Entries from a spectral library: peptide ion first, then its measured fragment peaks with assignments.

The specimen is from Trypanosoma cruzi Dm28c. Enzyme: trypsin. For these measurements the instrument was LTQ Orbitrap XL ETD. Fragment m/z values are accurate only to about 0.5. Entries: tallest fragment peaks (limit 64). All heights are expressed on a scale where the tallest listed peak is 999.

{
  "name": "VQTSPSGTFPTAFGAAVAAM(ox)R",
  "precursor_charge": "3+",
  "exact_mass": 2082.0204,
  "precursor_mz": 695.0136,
  "peakList": [[329.29, 311, "b_3"], [393.29, 521, "y_3"], [394.27, 238], [398.30, 300], [401.18, 203], [464.40, 711, "y_4"], [490.42, 245], [491.41, 201], [496.39, 250, "b_5-NH3"], [499.31, 223], [513.40, 199, "b_5"], [523.23, 216], [531.07, 259], [532.28, 269], [541.19, 616, "y_11++"], [542.15, 474], [546.40, 240, "y_5-NH3"], [557.28, 245], [559.20, 330], [563.44, 972, "y_5"], [564.43, 350, "y_5 13C"], [565.28, 221], [575.17, 386], [578.57, 315], [590.12, 758, "y_12++"], [591.01, 273], [596.09, 215], [608.31, 260], [617.43, 200, "y_6-NH3"], [618.40, 347], [631.36, 321], [634.44, 554, "y_6"], [635.32, 316], [649.33, 328], [650.33, 205], [651.33, 462], [652.58, 419], [659.50, 324], [660.41, 366], [661.46, 220], [664.41, 226], [666.29, 232], [667.19, 489], [716.53, 487], [725.78, 298, "b_15++"], [752.42, 789], [761.13, 973, "b_16++"], [762.39, 686, "y_8"], [763.54, 296, "y_8 13C"], [801.83, 539], [810.73, 600, "b_17++"], [834.79, 919, "y_17++"], [835.84, 283], [845.90, 390, "b_18++"], [846.66, 552], [869.45, 255], [878.28, 487, "y_18++"], [900.59, 848], [905.56, 366, "b_9"], [909.37, 349, "y_9"], [919.80, 373], [928.51, 500, "y_19++"], [929.28, 999], [1177.73, 267]]
}
Confidence: almost certain, 99%

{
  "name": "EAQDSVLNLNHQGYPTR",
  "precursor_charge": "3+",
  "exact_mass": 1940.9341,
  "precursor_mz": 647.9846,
  "peakList": [[298.08, 151], [311.19, 114, "b_3-H2O"], [373.26, 164, "y_3"], [426.27, 208], [451.41, 118], [452.18, 142], [477.27, 106], [478.38, 127], [479.24, 108], [486.86, 319, "y_8++"], [493.24, 150], [494.20, 443], [495.19, 585], [496.16, 249], [512.19, 138], [513.20, 218, "b_5-H2O"], [514.25, 106], [528.17, 145], [529.16, 108], [535.10, 112], [543.30, 317], [543.96, 201], [561.26, 143], [562.40, 150], [567.15, 160], [570.27, 157], [571.45, 200], [572.40, 121], [574.38, 133], [575.73, 469], [581.70, 417, "y_15+++"], [583.66, 114], [584.32, 113], [589.09, 133], [592.26, 234], [593.31, 197], [594.36, 412], [595.43, 147], [598.54, 126], [600.70, 999, "y_10++"], [601.64, 209], [602.33, 175], [603.22, 284], [604.36, 183], [605.33, 122], [611.11, 106], [612.31, 335, "b_6-H2O"], [613.27, 142, "b_6-H2O 13C"], [615.63, 125], [619.31, 151], [620.35, 200], [621.17, 135], [657.14, 619, "y_11++"], [657.99, 161], [706.65, 531, "y_12++"], [707.51, 160], [750.17, 630, "y_13++"], [798.77, 220], [807.65, 863, "y_14++"], [808.53, 241], [849.30, 108], [871.67, 243, "y_15++"], [906.63, 111], [1036.52, 111]]
}
Confidence: almost certain, 99%

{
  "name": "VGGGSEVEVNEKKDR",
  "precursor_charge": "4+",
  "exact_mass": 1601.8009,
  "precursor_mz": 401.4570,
  "peakList": [[235.09, 59], [270.42, 42], [271.17, 42, "b_4"], [273.39, 53], [274.21, 49], [293.86, 52], [312.15, 64], [314.49, 45], [315.35, 55], [323.42, 45], [324.34, 108], [325.32, 89], [329.30, 68], [333.85, 120], [337.40, 42], [338.33, 46], [339.81, 116], [341.92, 75], [344.03, 42], [349.24, 45], [350.48, 47], [354.51, 55], [355.45, 76], [356.19, 75], [357.15, 67], [358.06, 109, "b_5 or b_8++"], [359.22, 54], [363.51, 54], [364.53, 50], [365.16, 41], [366.32, 47], [367.22, 46], [368.98, 75], [370.02, 116], [371.02, 49], [371.96, 68], [373.09, 419, "y_9+++"], [374.13, 86], [375.07, 76], [375.77, 53], [377.98, 44], [385.11, 46], [430.27, 69], [444.91, 338, "y_7++"], [459.26, 47], [464.07, 73], [469.29, 102, "b_6-H2O"], [471.06, 55], [477.16, 77], [481.10, 81], [483.19, 259, "y_13+++"], [487.25, 182, "b_6"], [488.38, 62, "b_6 13C"], [490.32, 119], [494.43, 42], [496.02, 186], [500.47, 142], [502.16, 892, "y_14+++"], [509.48, 999, "y_8++"], [510.34, 115], [514.94, 44], [536.46, 43], [558.99, 388, "y_9++"], [560.00, 81]]
}
Confidence: almost certain, 99%